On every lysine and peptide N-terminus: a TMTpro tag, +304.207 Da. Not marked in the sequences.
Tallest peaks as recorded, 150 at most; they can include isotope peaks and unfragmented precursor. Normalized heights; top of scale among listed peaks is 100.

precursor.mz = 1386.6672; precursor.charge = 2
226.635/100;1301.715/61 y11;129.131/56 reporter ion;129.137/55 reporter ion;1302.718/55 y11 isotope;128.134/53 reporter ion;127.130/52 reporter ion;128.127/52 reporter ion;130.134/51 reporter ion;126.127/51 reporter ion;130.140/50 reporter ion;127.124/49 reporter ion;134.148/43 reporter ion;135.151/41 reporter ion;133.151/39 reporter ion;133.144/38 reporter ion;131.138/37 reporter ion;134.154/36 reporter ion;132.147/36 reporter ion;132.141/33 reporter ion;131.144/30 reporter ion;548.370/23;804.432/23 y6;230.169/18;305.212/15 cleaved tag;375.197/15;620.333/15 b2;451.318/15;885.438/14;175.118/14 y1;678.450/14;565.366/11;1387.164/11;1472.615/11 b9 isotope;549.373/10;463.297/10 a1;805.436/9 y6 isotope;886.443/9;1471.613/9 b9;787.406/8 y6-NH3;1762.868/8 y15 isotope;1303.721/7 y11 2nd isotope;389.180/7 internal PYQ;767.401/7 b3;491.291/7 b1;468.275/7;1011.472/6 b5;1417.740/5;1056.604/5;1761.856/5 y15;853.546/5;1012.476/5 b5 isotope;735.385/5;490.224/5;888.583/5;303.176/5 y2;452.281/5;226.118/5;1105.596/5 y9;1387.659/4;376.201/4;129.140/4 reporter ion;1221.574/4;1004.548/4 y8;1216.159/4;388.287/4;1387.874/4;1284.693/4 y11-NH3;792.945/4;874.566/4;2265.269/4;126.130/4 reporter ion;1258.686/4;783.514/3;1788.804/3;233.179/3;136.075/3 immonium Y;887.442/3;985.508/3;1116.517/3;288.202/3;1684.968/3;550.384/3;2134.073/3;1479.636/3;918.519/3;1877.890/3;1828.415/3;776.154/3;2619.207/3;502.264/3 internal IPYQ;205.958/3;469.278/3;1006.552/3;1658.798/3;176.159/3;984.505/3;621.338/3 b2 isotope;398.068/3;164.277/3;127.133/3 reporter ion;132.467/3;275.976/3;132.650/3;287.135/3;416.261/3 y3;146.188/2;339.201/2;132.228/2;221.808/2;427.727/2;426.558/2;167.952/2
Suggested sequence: WEFEDSEEDPVTSIPYQLQR [99%]
Chemical formula: C118[13C]7H183N27[15N]2O42; Error: -1.9 ppm; Matched intensity: 73%; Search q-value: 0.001; Taxon: Mus musculus; Precursor neutral mass: 2771.320 Da; Order not fixed by the main ion series: E4-D5, S6-D9, P10-V11, S13-I14, P15-Q17

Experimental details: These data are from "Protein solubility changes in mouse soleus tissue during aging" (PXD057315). Biological source: Mus musculus. The sample: run type: fraction series; material: soleus muscle; fraction: 54. Protease: trypsin. Recorded with HCD fragmentation (instrument: Orbitrap Exploris 480).